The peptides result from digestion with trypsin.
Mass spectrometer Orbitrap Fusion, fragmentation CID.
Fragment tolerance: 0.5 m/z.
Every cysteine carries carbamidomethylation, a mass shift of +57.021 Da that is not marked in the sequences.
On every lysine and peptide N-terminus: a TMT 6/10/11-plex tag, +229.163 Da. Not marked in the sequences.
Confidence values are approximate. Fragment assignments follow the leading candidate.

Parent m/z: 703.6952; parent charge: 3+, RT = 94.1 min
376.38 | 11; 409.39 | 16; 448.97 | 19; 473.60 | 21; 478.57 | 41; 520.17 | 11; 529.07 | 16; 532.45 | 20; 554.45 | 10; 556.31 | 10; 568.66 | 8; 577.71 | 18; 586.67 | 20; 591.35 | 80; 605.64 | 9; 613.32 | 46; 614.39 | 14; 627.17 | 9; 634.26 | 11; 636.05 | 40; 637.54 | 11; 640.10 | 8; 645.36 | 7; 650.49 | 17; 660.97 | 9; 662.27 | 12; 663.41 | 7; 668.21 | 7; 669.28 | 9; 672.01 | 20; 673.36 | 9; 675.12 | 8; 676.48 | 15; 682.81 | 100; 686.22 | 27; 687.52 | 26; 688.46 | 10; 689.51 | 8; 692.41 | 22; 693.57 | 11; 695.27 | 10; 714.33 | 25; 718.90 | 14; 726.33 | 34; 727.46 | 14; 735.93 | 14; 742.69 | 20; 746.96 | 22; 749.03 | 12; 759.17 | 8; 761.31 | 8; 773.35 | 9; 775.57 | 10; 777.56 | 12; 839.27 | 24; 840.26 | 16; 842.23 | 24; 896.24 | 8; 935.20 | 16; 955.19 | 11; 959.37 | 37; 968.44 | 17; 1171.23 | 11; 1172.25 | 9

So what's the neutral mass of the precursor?
2108.064 Da; that is (m/z − 1.00728) times 3.

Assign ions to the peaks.
409.39: y3 +PHR; 556.31: y4 +M[Oxidation]; 613.32: y5 +G; 726.33: y6 +I; 839.27: y7 +I; 634.26: y11 2+; 529.07: b8 2+; 636.05: b10 2+ +DV; 692.41: b11 2+ +I; 749.03: b12 2+ +I; 777.56: b13 2+ +G; 842.23: b6 or b14-H2O 2+; 614.39: y5 isotope; 727.46: y6 isotope; 840.26: y7 isotope

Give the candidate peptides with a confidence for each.
M[Oxidation]SAYSGITDVIIGM[Oxidation]PHR (99%)

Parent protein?
2-oxoadipate dehydrogenase complex component E1 (DHTKD1, Q96HY7), residues 208 to 224.

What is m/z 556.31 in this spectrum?
m/z 556.31: y4, the last 4 residues (MPHR), charge 1+.

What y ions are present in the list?
y3, y4, y5, y6, y7 and y11.

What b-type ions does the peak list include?
b8, b10, b11, b12 and b13.